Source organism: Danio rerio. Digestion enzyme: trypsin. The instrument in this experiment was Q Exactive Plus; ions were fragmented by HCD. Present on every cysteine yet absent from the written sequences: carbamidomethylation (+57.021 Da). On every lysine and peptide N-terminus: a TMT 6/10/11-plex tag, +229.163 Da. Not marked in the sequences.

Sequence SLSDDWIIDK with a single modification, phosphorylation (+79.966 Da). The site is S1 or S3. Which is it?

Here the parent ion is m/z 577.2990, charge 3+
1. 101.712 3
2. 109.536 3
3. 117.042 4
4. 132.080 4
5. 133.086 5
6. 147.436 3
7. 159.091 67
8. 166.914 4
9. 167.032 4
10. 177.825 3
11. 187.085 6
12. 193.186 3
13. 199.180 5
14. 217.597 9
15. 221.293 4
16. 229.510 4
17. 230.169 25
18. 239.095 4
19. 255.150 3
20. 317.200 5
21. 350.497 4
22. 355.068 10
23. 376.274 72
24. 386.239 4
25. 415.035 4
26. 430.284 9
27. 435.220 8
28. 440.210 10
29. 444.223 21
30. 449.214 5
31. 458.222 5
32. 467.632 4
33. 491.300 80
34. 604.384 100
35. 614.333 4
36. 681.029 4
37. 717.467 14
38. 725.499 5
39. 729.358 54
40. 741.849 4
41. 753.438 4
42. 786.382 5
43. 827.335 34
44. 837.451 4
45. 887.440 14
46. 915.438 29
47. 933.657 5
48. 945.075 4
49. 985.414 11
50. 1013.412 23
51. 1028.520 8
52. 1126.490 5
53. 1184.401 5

Placement on S3 fits b1 at 317.200 and b2 at 430.284; placement on S1 does not. The modification is on S3: SLS[+79.9663]DDWIIDK.

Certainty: 99%
Marked peaks: {"376.27": "y1", "491.30": "y2", "604.38": "y3", "717.47": "y4", "317.20": "b1", "430.28": "b2", "827.34": "b5", "1013.41": "b6", "1126.49": "b7", "614.33": "b4-H3PO4", "729.36": "b5-H3PO4", "915.44": "b6-H3PO4", "1028.52": "b7-H3PO4", "985.41": "a6", "159.09": "immonium W", "230.17": "intact tag"}